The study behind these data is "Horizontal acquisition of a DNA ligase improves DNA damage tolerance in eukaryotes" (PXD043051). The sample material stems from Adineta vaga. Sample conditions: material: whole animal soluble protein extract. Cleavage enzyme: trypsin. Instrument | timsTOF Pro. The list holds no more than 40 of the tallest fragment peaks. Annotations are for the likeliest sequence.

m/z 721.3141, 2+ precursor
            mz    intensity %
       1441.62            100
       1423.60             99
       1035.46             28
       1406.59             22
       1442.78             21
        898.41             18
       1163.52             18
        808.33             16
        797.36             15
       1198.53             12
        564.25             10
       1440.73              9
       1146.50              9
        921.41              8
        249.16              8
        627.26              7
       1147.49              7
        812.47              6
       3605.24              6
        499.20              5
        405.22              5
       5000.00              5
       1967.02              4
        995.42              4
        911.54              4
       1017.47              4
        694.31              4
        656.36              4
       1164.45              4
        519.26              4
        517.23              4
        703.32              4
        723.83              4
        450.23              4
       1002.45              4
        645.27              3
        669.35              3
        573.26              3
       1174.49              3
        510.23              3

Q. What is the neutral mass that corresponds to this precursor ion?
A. It is 1440.614 Da, since (m/z − 1.00728) × 2 gives that value.

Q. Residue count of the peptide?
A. Residue count: 11.

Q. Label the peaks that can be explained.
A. 627.26 = y4, 645.27 = b5, 797.36 = y6, 898.41 = y7, 1017.47 = y8-H2O, 1035.46 = y8, 1198.53 = y9, 1441.62 = prec

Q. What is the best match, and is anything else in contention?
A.
#1 QDYHTGIEC(+57.02)YR (prob. 99%)